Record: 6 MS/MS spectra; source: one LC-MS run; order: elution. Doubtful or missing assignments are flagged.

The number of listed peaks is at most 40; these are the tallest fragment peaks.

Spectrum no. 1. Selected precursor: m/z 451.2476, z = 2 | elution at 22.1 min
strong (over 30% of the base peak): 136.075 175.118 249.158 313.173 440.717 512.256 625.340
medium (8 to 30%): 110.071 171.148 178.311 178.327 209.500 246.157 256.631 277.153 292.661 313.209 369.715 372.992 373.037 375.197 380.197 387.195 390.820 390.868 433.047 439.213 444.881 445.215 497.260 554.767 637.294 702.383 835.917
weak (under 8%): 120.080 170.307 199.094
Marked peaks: 175.12 y1 +R, 246.16 y2 +A, 375.20 y3 +E, 512.26 y4 +H, 256.63 y4 2+, 625.34 y5 +L, 313.17 y5 2+, 369.72 y6 2+ +I, 277.15 b2 +YI, 249.16 a2, 110.07 H immonium, 136.08 Y immonium
Candidate peptides:
1. YILHEAR (95%)
Precursor mass error: -1.2 ppm

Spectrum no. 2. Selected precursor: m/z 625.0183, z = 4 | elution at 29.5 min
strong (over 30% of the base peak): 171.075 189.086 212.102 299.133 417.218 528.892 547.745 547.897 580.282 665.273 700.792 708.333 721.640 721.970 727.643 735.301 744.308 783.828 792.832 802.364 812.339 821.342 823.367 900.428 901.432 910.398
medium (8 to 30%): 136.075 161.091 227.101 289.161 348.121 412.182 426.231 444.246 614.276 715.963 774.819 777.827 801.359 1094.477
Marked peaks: nothing assigned
Candidate peptides: no confident match

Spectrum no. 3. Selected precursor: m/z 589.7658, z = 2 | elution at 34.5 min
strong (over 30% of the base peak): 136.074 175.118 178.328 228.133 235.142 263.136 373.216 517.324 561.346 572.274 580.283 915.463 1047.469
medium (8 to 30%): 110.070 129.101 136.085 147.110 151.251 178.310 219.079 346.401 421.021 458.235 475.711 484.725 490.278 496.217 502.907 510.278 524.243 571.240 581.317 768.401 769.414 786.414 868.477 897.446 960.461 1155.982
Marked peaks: nothing assigned
Candidate peptides: unidentified

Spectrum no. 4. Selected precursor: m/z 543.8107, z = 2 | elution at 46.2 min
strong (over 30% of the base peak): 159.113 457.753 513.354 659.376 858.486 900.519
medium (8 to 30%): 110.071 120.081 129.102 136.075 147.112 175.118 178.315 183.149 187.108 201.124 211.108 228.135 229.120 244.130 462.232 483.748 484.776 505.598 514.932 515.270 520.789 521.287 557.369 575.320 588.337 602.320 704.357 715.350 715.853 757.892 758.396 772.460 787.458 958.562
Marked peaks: 147.11 y1 +K, 588.34 y5, 659.38 y6 +A, 772.46 y7 +L, 900.52 y9 +GA, 187.11 b2 +SV, 244.13 b3 +G, 129.10 y1-H2O, 159.11 a2, 228.14 int(VGA)
Candidate peptides:
1. SVGALAEQAIK (95%)
Precursor mass error: -1.1 ppm

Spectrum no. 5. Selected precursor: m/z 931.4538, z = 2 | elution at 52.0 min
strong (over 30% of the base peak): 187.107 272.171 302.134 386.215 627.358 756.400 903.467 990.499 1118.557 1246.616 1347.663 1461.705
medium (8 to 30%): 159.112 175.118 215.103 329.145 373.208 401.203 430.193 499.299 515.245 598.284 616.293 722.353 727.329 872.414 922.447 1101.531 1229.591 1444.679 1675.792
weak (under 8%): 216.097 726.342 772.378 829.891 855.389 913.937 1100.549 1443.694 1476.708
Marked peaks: nothing assigned
Candidate peptides: not identified

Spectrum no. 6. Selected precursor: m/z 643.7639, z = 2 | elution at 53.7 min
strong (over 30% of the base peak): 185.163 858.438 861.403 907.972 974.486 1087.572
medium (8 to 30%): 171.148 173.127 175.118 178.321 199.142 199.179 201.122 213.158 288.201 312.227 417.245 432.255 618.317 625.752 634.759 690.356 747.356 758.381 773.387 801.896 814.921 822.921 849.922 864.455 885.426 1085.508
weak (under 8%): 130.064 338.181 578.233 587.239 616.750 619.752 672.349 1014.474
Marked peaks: nothing assigned
Candidate peptides: unassigned
Seems to contain ions of: VVIINEADGLSR (2+, m/z 643.36): 175.12 y1, 199.14 b2, 312.23 b3, 432.26 y4, 618.32 y6, 861.40 y8, 974.49 y9, 1087.57 y10

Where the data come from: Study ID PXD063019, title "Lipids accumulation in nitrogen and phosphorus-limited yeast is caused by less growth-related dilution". The study's record names Yarrowia lipolytica and Rhodotorula toruloides. Experimental condition: strain: IFO0880; material: cells; method: label-free data-dependent acquisition, Orbitrap Fusion Lumos. Protein cleavage by trypsin. Fragmentation was carried out by HCD.